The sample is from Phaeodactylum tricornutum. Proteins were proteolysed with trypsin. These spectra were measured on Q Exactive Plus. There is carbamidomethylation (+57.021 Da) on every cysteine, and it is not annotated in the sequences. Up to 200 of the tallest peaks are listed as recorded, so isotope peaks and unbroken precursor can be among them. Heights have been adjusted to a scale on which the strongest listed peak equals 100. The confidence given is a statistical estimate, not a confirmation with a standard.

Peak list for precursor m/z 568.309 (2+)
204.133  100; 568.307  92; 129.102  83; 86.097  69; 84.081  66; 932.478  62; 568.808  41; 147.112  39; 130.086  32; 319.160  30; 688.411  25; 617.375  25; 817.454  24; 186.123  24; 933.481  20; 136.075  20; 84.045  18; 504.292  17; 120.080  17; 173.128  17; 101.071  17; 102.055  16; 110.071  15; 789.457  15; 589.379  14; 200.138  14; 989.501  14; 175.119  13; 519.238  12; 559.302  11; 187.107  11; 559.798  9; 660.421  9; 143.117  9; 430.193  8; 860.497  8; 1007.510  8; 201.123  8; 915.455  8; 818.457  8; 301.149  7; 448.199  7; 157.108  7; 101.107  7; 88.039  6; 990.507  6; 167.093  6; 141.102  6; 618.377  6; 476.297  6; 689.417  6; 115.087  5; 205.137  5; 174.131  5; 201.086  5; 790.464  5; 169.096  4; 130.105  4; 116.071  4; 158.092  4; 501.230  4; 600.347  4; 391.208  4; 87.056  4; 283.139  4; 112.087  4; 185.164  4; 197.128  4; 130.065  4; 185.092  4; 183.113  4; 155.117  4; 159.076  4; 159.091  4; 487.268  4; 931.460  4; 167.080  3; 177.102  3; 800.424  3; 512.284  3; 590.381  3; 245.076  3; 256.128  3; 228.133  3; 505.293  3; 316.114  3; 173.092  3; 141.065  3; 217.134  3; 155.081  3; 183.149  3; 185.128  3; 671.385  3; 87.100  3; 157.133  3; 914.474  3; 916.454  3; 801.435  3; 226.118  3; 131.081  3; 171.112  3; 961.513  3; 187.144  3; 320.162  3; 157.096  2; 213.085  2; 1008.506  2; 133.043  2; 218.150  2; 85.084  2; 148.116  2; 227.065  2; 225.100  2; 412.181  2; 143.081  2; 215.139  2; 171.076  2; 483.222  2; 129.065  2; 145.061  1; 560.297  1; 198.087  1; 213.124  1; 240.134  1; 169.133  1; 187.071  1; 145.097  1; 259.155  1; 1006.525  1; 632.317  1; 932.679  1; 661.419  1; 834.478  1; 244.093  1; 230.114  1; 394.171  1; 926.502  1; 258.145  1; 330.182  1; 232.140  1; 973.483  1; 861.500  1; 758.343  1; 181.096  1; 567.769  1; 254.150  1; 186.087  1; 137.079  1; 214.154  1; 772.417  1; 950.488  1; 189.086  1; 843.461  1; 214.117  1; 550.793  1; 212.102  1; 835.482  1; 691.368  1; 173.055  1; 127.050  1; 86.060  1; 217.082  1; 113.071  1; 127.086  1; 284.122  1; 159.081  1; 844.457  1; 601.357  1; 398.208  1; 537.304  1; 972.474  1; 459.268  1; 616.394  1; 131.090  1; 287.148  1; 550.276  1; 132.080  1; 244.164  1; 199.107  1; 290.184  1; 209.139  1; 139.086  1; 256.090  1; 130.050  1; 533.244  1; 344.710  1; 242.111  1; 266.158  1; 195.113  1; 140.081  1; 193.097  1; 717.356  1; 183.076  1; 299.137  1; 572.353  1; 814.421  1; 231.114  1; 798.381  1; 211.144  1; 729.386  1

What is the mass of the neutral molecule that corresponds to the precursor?
The calculation (m/z − 1.00728) × 2 returns 1134.603 Da.

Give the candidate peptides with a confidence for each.
RFSLIAEDGK
Match probability: 99%

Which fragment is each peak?
147.112  y1+
204.133  y2+
319.160  y3+
448.199  y4+
519.238  y5+
632.317  y6+
391.208  b3+
504.292  b4+
617.375  b5+
688.411  b6+
344.710  b6++
817.454  b7+
932.478  b8+
989.501  b9+
129.102  y1-H2O+
130.086  y1-NH3+
186.123  y2-H2O+
187.107  y2-NH3+
301.149  y3-H2O+
430.193  y4-H2O+
501.230  y5-H2O+
814.421  y8-H2O+
287.148  b2-NH3+
487.268  b4-NH3+
600.347  b5-NH3+
671.385  b6-NH3+
800.424  b7-NH3+
914.474  b8-H2O+
915.455  b8-NH3+
972.474  b9-NH3+
476.297  a4+
589.379  a5+
660.421  a6+
789.457  a7+
961.513  a9+
559.302  precursor-H2O++
568.307  precursor++
145.061  DG-CO internal
157.133  IA-CO internal
173.055  DG internal
173.092  AE-CO internal
173.128  SL-CO internal
183.076  AE-H2O internal
183.113  SL-H2O internal
185.128  IA internal
201.086  AE internal
201.123  SL internal
217.082  ED-CO internal
227.065  ED-H2O internal
245.076  ED internal
316.114  AED internal
84.045  immonium E-H2O
84.081  immonium K-NH3
86.097  immonium L/I
88.039  immonium D
101.107  immonium K
102.055  immonium E
112.087  immonium R-NH3
120.080  immonium F
85.084  immonium K-NH3 M+1
87.100  immonium L/I M+1
131.090  y1-NH3+ M+1
148.116  y1+ M+1
174.131  SL-CO internal M+1
205.137  y2+ M+1
320.162  y3+ M+1
505.293  b4+ M+1
568.808  precursor++ M+1
590.381  a5+ M+1
618.377  b5+ M+1
661.419  a6+ M+1
689.417  b6+ M+1
790.464  a7+ M+1
801.435  b7-NH3+ M+1
818.457  b7+ M+1
916.454  b8-NH3+ M+1
933.481  b8+ M+1
973.483  b9-NH3+ M+1
990.507  b9+ M+1

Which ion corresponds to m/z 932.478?
The peak at m/z 932.478 comes from b8+, that is, the first 8 residues (RFSLIAED), charge 1+.